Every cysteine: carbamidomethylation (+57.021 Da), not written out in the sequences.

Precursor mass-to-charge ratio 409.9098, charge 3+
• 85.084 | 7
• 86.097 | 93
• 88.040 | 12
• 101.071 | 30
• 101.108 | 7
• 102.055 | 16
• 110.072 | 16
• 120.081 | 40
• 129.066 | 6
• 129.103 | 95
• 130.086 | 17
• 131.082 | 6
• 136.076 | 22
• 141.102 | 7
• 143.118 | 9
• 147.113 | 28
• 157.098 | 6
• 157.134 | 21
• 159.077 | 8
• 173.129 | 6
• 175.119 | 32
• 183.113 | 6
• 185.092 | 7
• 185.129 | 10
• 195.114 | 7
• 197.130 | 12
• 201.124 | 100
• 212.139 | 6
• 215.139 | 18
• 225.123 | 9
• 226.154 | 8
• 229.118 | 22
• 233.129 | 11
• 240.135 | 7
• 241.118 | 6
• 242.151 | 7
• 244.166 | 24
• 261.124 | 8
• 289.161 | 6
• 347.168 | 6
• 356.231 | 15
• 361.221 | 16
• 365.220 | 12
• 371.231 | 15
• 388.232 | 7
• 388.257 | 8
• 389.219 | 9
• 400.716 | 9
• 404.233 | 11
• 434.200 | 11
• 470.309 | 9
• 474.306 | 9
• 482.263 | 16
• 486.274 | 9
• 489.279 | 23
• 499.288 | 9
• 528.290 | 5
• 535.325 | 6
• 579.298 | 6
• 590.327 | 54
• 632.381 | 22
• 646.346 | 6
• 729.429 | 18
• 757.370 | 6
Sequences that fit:
1. KEIQPPYKPK - firm, 99%
Molecular formula: C58H94N14O15 | Precursor mass error: +4.3 ppm | Explained intensity: 45% | Cleavages seen: 6 of 9 | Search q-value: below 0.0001 | Neutral mass: 1226.708 Da
Assigned peaks: 86.10 = imm(L/I); 101.07 = imm(Q); 101.11 = a1; 102.06 = imm(E); 129.10 = y1-H2O; 130.09 = y1-NH3; 136.08 = imm(Y); 147.11 = y1; 226.15 = y2-H2O; 240.14 = b2-H2O; 241.12 = b2-NH3; 244.17 = y2; 365.22 = y6++; 371.23 = b3; 389.22 = int(PYK); 404.23 = p-NH3+++; 482.26 = b4-NH3; 486.27 = int(PPYK); 499.29 = b4; 535.33 = y4; 632.38 = y5; 729.43 = y6

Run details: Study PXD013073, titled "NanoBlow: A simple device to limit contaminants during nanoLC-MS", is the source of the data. Species sampled: Mus musculus. Digest: trypsin. Measured on Q Exactive (HCD).